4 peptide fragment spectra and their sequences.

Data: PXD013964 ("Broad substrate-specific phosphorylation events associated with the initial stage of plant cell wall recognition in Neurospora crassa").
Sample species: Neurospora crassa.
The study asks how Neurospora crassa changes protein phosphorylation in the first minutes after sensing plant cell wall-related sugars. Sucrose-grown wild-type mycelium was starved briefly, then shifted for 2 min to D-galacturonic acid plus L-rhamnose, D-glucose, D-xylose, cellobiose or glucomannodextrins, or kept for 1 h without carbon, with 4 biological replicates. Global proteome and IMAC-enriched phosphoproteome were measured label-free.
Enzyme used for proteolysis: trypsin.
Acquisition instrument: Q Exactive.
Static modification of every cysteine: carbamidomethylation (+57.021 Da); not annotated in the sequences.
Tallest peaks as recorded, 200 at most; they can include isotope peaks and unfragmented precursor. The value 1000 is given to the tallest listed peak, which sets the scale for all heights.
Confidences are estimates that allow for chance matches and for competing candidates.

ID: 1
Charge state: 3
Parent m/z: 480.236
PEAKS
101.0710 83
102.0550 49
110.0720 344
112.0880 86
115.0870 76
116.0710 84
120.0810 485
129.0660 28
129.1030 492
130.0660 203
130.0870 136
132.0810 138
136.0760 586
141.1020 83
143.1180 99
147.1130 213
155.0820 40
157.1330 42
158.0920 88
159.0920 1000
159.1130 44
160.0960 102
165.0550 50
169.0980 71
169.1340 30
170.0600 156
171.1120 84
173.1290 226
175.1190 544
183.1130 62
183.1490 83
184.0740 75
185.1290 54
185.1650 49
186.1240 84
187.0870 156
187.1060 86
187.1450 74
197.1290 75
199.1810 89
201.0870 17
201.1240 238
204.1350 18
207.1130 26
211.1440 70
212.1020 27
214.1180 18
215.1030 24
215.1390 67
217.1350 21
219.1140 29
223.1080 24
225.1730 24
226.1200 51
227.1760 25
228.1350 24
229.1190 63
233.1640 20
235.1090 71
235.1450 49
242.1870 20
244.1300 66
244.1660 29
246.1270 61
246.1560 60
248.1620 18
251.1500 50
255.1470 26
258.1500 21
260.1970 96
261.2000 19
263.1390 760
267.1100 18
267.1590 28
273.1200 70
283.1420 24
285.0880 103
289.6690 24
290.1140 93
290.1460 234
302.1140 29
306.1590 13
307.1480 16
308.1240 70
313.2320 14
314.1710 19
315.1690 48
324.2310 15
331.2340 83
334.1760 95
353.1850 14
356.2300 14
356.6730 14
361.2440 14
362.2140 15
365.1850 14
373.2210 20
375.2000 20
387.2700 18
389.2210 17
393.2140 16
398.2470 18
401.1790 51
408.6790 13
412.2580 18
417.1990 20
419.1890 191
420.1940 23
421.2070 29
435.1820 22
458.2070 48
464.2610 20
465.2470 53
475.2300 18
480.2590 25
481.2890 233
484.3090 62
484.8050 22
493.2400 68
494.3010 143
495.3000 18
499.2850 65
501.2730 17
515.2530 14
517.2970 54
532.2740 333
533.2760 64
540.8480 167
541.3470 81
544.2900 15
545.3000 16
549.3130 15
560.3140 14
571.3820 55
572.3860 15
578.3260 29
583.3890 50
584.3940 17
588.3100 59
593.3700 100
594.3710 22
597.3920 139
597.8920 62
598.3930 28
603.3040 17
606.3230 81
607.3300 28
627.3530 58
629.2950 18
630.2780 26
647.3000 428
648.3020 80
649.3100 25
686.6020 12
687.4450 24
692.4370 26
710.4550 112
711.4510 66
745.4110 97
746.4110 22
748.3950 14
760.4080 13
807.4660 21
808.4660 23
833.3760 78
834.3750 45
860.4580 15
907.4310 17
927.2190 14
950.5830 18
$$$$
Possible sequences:
1) GKGSYLWDLEDR (very strong, 99%)
Calculated mass: 1437.6888 Da | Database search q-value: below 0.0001 | Taxon: Neurospora crassa | Precursor neutral mass: 1437.686 Da
Peak assignments: 175.1190 is y1; 290.1460 is y2; 419.1890 is y3; 532.2740 is y4; 647.3000 is y5; 833.3760 is y6; 186.1240 is b2; 493.2400 is b5; 606.3230 is b6; 907.4310 is b8; 158.0920 is y1-NH3; 273.1200 is y2-NH3; 401.1790 is y3-H2O; 629.2950 is y5-H2O; 630.2780 is y5-NH3; 408.6790 is y6-NH3 2+; 169.0980 is b2-NH3; 226.1200 is b3-NH3; 475.2300 is b5-H2O; 588.3100 is b6-H2O; 465.2470 is a5; 578.3260 is a6; 290.1140 is internal-GSY-H2O; 308.1240 is internal-GSY; 421.2070 is internal-GSYL; 102.0550 is E immonium; 112.0880 is R-NH3 immonium; 136.0760 is Y immonium; 159.0920 is W immonium; 160.0960 is W immonium iso1; 420.1940 is y3 iso1; 533.2760 is y4 iso1; 607.3300 is b6 iso1; 648.3020 is y5 iso1; 649.3100 is y5 iso2; 834.3750 is y6 iso1

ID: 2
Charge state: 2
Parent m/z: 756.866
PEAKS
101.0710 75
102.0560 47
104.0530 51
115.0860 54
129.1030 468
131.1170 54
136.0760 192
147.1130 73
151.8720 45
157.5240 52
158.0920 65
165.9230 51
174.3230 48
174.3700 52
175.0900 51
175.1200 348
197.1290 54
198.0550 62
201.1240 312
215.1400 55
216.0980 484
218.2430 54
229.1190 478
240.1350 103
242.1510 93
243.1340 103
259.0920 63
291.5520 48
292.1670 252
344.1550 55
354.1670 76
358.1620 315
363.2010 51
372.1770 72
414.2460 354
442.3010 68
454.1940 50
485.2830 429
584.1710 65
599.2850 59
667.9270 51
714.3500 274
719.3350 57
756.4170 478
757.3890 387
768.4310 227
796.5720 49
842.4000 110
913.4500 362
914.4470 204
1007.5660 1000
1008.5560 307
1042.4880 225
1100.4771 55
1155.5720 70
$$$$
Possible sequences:
1) VEELEAQNDAPAAR (very strong, 99%)
Calculated mass: 1511.7216 Da | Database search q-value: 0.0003 | Taxon: Neurospora crassa | Precursor neutral mass: 1511.717 Da
Peak assignments: 175.1200 is y1; 414.2460 is y4; 485.2830 is y5; 714.3500 is y7; 842.4000 is y8; 913.4500 is y9; 1042.4880 is y10; 1155.5720 is y11; 229.1190 is b2; 358.1620 is b3; 158.0920 is y1-NH3; 201.1240 is a2; 215.1400 is internal-EL-CO; 240.1350 is internal-APA; 243.1340 is internal-EL; 259.0920 is internal-EE; 354.1670 is internal-EEL-H2O; 372.1770 is internal-EEL; 101.0710 is Q immonium; 102.0560 is E immonium; 914.4470 is y9 iso1

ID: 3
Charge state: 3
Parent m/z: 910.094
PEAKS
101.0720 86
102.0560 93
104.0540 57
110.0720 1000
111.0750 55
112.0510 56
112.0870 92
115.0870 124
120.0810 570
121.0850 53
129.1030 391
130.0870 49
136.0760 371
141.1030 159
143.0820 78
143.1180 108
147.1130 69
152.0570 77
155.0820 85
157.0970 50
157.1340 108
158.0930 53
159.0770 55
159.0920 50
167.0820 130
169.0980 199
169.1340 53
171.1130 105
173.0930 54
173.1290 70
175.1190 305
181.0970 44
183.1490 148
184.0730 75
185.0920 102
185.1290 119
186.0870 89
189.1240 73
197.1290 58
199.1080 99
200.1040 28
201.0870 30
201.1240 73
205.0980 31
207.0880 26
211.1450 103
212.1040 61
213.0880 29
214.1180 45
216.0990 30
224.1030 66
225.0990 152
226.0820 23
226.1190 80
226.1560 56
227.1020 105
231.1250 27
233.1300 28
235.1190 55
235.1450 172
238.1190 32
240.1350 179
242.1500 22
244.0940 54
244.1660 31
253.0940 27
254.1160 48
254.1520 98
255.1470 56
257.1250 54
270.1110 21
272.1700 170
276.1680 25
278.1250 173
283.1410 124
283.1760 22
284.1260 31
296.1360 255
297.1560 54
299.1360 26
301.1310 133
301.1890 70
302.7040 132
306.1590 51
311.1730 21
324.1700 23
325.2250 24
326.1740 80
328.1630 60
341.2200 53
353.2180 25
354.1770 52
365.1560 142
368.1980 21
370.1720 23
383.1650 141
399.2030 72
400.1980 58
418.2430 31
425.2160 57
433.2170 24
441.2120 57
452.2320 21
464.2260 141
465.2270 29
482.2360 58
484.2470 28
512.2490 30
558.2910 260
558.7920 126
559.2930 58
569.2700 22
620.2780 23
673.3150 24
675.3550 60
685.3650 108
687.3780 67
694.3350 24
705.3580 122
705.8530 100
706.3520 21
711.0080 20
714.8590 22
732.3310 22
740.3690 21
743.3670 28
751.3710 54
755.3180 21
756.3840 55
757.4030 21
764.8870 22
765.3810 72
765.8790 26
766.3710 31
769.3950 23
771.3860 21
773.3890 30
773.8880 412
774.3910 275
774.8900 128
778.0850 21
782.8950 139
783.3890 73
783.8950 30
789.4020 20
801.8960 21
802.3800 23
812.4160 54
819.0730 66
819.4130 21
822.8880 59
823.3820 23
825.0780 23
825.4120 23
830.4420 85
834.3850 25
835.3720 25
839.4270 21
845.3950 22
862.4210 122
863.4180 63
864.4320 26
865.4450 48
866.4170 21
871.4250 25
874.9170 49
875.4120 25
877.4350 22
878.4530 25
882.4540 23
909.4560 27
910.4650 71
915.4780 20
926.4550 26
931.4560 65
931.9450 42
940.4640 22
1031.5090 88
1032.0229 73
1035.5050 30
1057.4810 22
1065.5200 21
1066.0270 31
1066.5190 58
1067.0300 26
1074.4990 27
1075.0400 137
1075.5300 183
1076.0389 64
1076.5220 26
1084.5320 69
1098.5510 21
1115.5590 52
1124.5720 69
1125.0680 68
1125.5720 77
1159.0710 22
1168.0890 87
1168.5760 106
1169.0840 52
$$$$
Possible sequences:
1) SAHSVSSLLSDHPQS(ph)PRPGQFSGGGR (strong, 90%)
Calculated mass: 2727.2515 Da | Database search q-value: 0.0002 | Taxon: Neurospora crassa | Precursor neutral mass: 2727.260 Da
Peak assignments: 175.1190 is y1; 433.2170 is y5; 862.4210 is y9; 1115.5590 is y11; 558.2910 is y11 2+; 822.8880 is y15 2+; 159.0770 is b2; 296.1360 is b3; 383.1650 is b4; 482.2360 is b5; 569.2700 is b6; 769.3950 is b8; 1084.5320 is b11; 158.0930 is y1-NH3; 845.3950 is y9-NH3; 1098.5510 is y11-NH3; 705.3580 is y14-H3PO4 2+; 773.8880 is y15-H3PO4 2+; 874.9170 is y17-H3PO4 2+; 931.4560 is y18-H3PO4 2+; 1031.5090 is y20-H3PO4 2+; 1075.0400 is y21-H3PO4 2+; 1124.5720 is y22-H3PO4 2+; 1168.0890 is y23-H3PO4 2+; 278.1250 is b3-H2O; 365.1560 is b4-H2O; 464.2260 is b5-H2O; 751.3710 is b8-H2O; 1066.5190 is b11-H2O; 714.8590 is b14-H2O 2+; 877.4350 is parent-H3PO4 3+; 283.1410 is internal-PGQ; 306.1590 is internal-HSV-H2O; 324.1700 is internal-HSV; 101.0720 is Q immonium; 110.0720 is H immonium; 112.0870 is R-NH3 immonium; 120.0810 is F immonium; 111.0750 is H immonium iso1; 121.0850 is F immonium iso1; 465.2270 is b5-H2O iso1; 558.7920 is y11 2+ iso1; 559.2930 is y11 2+ iso2; 705.8530 is y14-H3PO4 2+ iso1; 706.3520 is y14-H3PO4 2+ iso2; 774.3910 is y15-H3PO4 2+ iso1; 774.8900 is y15-H3PO4 2+ iso2; 863.4180 is y9 iso1; 875.4120 is y17-H3PO4 2+ iso1; 1125.0680 is y22-H3PO4 2+ iso1; 1125.5720 is y22-H3PO4 2+ iso2

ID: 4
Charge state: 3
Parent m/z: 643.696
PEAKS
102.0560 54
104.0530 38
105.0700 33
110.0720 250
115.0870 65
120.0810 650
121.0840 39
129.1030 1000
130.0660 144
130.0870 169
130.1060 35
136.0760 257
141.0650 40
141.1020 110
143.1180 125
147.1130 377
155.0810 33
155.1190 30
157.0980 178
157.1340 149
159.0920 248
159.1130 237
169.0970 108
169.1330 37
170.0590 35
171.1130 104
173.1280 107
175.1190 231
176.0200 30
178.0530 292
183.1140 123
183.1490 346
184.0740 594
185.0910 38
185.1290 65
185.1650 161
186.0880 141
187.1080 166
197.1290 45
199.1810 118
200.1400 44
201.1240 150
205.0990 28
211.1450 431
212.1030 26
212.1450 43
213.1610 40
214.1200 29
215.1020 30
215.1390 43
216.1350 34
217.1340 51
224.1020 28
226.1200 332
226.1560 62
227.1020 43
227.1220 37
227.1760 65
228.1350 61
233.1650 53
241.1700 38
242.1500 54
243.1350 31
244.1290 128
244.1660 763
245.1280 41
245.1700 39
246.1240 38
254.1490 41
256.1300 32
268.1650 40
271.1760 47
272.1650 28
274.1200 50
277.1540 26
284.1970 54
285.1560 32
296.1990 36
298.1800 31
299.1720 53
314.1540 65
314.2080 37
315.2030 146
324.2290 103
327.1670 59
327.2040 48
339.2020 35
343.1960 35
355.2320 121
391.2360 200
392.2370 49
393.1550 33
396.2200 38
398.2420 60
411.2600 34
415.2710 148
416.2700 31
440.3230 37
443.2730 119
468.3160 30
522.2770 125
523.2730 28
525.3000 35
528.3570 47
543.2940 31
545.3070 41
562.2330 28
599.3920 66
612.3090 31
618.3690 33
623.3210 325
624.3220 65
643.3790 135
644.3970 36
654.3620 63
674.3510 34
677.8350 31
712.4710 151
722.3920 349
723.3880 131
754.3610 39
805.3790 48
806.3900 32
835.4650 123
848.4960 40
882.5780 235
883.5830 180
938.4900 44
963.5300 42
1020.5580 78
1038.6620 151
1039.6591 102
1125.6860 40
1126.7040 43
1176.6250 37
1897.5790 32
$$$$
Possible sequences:
1) GVPLISWGVGGALVTMFPK (very strong, 99%)
Calculated mass: 1928.0594 Da | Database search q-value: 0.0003 | Taxon: Neurospora crassa | Precursor neutral mass: 1928.066 Da
Peak assignments: 147.1130 is y1; 244.1660 is y2; 391.2360 is y3; 522.2770 is y4; 623.3210 is y5; 722.3920 is y6; 835.4650 is y7; 963.5300 is y9; 1020.5580 is y10; 1176.6250 is y12; 157.0980 is b2; 254.1490 is b3; 130.0870 is y1-NH3; 129.1030 is a2; 226.1560 is a3; 186.0880 is internal-GGA; 214.1200 is internal-GVG; 242.1500 is internal-GAL; 284.1970 is internal-ALV; 285.1560 is internal-VGGA; 296.1990 is internal-LIS-H2O; 299.1720 is internal-GGAL; 314.2080 is internal-LIS; 324.2290 is internal-PLI; 411.2600 is internal-PLIS; 654.3620 is internal-PLISWG; 104.0530 is M immonium; 120.0810 is F immonium; 159.0920 is W immonium; 121.0840 is F immonium iso1; 130.1060 is a2 iso1; 245.1700 is y2 iso1; 392.2370 is y3 iso1; 624.3220 is y5 iso1